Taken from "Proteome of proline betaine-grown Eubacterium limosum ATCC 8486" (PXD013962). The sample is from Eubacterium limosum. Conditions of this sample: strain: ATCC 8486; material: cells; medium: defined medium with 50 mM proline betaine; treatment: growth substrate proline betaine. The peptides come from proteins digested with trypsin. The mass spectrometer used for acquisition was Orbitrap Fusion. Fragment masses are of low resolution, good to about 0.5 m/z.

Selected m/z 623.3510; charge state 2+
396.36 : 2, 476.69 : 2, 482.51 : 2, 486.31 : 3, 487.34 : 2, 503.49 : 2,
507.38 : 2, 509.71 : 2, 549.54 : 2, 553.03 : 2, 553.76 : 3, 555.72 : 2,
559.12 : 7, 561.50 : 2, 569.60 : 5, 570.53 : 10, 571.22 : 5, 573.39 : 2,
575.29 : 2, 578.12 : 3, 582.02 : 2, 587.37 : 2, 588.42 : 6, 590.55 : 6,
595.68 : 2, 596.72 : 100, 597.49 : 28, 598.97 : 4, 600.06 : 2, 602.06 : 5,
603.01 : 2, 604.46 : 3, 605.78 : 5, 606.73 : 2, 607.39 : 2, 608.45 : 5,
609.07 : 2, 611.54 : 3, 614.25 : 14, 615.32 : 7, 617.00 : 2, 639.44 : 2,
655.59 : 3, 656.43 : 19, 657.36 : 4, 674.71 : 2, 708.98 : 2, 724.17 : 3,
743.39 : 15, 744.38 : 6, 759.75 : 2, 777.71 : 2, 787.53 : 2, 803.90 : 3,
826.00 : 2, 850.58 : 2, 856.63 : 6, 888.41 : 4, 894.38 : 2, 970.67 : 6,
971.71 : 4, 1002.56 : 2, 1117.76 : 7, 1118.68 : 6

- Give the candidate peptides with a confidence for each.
  KFNLSPPSISR
Assignment confidence: near certain
Not ruled out: none close

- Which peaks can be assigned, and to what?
  y6: 656.43
y7: 743.39
y8: 856.63
y9: 970.67
y10: 1117.76
b4: 503.49
b5: 590.55
b4-NH3: 486.31
b5-NH3: 573.39
parent-H2O++: 614.25
y6 isotope: 657.36
y7 isotope: 744.38
y9 isotope: 971.71
y10 isotope: 1118.68

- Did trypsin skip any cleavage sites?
  1 missed: after K1.

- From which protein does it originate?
  Phage repressor protein (B2M23_17435, A0AAC9QX98), residues 33 to 43; number of other genes with the same peptide: 1.